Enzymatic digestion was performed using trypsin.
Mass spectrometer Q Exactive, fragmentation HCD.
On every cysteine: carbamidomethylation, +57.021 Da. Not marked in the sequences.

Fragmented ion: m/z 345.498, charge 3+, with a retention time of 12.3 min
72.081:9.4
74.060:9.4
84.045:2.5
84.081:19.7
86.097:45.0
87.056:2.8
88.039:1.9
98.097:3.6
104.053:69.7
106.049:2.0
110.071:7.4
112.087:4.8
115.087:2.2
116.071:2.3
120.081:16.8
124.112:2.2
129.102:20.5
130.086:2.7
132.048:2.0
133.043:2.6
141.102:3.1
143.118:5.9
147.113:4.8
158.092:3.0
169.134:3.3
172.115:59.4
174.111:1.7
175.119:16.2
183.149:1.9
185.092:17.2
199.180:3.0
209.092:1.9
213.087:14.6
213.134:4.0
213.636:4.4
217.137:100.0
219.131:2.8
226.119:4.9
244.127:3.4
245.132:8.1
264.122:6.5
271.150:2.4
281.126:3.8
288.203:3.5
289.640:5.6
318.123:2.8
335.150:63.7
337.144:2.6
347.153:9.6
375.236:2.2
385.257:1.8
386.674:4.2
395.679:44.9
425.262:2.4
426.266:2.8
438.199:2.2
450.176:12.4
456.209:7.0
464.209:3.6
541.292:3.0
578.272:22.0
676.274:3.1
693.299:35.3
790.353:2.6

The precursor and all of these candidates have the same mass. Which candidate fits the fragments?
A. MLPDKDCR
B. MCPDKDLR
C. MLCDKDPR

A, that is, MLPDKDCR. Compare the matched b and y ions: 10 for A, 2 for B and 4 for C.

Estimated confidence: high
Fragment matches:
  175.119 y1 +R
  335.150 y2 +C
  450.176 y3 +D
  578.272 y4 +K
  289.640 y4 2+
  693.299 y5 +D
  347.153 y5 2+
  790.353 y6 +P
  395.679 y6 2+
  264.122 y6 3+
  245.132 b2 +ML
  158.092 y1-NH3
  318.123 y2-NH3
  281.126 y4-NH3 2+
  676.274 y5-NH3
  386.674 y6-H2O 2+
  217.137 a2
  185.092 int(PD-CO)
  213.087 int(PD)
  244.127 int(DK)
  456.209 int(PDKD)
  84.081 imm(K-NH3)
  86.097 imm(L/I)
  88.039 imm(D)
  104.053 imm(M)
  112.087 imm(R-NH3)
  133.043 imm(C(cam))